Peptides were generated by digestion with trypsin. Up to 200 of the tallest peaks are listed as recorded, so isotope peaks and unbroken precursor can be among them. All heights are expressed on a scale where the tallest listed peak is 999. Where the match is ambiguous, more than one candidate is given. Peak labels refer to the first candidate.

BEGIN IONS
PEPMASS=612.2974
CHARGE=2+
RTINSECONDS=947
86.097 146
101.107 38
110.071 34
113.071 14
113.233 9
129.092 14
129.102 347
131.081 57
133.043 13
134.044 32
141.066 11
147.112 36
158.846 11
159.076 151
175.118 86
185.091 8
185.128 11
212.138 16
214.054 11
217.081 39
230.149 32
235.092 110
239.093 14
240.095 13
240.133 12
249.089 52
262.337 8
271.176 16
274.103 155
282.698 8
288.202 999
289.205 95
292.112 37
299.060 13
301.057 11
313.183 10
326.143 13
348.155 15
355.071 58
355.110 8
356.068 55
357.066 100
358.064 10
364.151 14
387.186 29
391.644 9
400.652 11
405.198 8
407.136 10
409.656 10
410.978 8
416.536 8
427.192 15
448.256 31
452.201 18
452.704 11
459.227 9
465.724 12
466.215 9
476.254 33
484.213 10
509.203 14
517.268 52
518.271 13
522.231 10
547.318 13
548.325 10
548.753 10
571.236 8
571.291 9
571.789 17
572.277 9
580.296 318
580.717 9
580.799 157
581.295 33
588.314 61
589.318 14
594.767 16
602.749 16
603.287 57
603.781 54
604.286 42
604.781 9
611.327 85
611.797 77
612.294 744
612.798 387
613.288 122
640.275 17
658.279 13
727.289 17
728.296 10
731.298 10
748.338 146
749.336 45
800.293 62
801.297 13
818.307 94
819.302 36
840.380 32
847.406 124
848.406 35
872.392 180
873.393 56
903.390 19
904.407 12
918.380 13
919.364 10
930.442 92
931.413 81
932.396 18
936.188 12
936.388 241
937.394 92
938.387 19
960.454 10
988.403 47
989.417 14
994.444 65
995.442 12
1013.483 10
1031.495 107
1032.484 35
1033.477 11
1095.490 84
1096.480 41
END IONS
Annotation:
y2 288.202
precursor++ 612.294
precursor++ isotope 612.798
precursor-CH4SO++ 580.296
b9 936.388
b9-CH4SO 872.392
precursor-CH4SO++ isotope 580.799
y7 748.338
imm. L/I 86.097
y8 847.406
y10-CH4SO 1031.495
y2 isotope 289.205
b9 isotope 937.394
y9-CH4SO 930.442
y1 175.118
y10 1095.490
y9 994.444
y6 588.314
precursor-H2O++ 603.287
b9-CH4SO isotope 873.393
precursor-NH3++ 603.781
y5 517.268
internal TM(+15.99) 249.089
y7 isotope 749.336
precursor-NH3++ isotope 604.286
a1 101.107
y8 isotope 848.406
precursor-CH4SO++ 2nd isotope 581.295
b4 476.254
b2 230.149
a4 448.256
b2-H2O 212.138
y2-NH3 271.176
internal TM(+15.99)V 348.155
y6 isotope 589.318
y5 isotope 518.271
imm. C(cam) 133.043
b9-H2O 918.380
y9 isotope 995.442
b9-NH3 919.364
b4-NH3 459.227
Interpretation: KTM(+15.99)VC(+57.02)AGGDIR
Match confidence: confident
Mods: oxidation on M3 and carbamidomethylation on C5
Calculated monoisotopic mass: 1222.5798 Da
Matched intensity: 64%
Cleavages seen: 8 of 10
From protein: Chymotrypsin-like elastase family member 3B (CELA3B, P08861)